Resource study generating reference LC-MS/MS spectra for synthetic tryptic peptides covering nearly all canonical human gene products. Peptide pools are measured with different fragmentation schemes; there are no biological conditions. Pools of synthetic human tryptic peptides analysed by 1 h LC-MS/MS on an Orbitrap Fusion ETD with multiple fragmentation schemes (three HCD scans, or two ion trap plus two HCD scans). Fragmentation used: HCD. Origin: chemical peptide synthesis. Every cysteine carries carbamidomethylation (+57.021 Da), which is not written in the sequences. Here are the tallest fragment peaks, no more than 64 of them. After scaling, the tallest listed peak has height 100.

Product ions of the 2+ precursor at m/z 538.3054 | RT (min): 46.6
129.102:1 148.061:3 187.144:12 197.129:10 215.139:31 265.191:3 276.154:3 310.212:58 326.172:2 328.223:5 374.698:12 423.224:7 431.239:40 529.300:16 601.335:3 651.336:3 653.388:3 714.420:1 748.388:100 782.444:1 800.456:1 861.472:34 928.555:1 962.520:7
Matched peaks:
148.06 → y1 +E
276.15 → y2 +K
423.22 → y3 +F
651.34 → y5 +LD
326.17 → y5++
748.39 → y6 +P
374.70 → y6++
861.47 → y7 +L
431.24 → y7++
962.52 → y8 +T
215.14 → b2 +LT
328.22 → b3 +L
653.39 → b6 +PLD
800.46 → b7 +F
928.56 → b8 +K
197.13 → b2-H2O
310.21 → b3-H2O
782.44 → b7-H2O
187.14 → a2
529.30 → precursor-H2O++
601.34 → PLDFK internal
Ranked matches:
  LTLPLDFKE 99%
Share of listed intensity explained: 99% | Observed mass: 1074.596 Da | Order taken from the database: L5-D6